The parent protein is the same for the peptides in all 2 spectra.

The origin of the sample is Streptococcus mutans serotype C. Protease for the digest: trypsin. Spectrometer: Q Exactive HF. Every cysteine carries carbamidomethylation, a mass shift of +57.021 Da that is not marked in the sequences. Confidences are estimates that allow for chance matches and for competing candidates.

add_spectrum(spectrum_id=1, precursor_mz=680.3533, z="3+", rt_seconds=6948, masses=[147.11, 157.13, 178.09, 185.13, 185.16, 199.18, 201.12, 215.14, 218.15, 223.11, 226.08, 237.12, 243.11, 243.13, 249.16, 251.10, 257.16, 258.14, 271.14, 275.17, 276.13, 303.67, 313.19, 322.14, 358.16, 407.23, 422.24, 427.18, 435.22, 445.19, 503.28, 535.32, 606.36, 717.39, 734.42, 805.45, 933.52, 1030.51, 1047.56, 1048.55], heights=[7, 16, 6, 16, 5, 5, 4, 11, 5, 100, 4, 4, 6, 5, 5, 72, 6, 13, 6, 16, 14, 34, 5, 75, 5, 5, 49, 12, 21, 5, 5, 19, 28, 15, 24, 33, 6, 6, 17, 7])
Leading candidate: SYAILEDSLNQAQAIFQK
Chance of being right: 99%
Peak assignments: y1 147.11, internal AI-CO 157.13, internal AI 185.13, internal SL 201.12, internal LE-CO 215.14, a2 223.11, internal NQ 243.11, internal LE 243.13, b2 251.10, y2-H2O 257.16, y2-NH3 258.14, internal AQA 271.14, y2 275.17, internal FQ 276.13, internal QAI 313.19, b3 322.14, internal LED 358.16, a4 407.23, y3 422.24, b4 435.22, internal LEDS 445.19, y4 535.32, y5 606.36, y6-NH3 717.39, y6 734.42, y7 805.45, y8 933.52, y9 1047.56

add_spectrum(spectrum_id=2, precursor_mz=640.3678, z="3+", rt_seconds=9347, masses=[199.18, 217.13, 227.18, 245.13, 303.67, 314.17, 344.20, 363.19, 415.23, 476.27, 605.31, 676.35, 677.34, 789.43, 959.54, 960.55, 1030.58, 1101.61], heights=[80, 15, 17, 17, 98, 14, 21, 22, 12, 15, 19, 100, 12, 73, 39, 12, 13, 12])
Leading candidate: LLTFPFVAAGIIAELSEK
Chance of being right: 99%
Peak assignments: a2 199.18, internal FP-CO 217.13, b2 227.18, internal FP 245.13, internal IAE 314.17, internal PFV 344.20, y3 363.19, internal PFVA 415.23, y4 476.27, y5 605.31, y6 676.35, y7 789.43, y9 959.54, b9 960.55, y10 1030.58, y11 1101.61

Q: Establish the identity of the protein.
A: Farnesyl diphosphate synthase (IGS65_005055, A0AAX1JZF5).

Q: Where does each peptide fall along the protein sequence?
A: LLTFPFVAAGIIAELSEK (176-193), SYAILEDSLNQAQAIFQK (249-266).

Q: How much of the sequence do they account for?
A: They cover 36 of 289 residues (12%).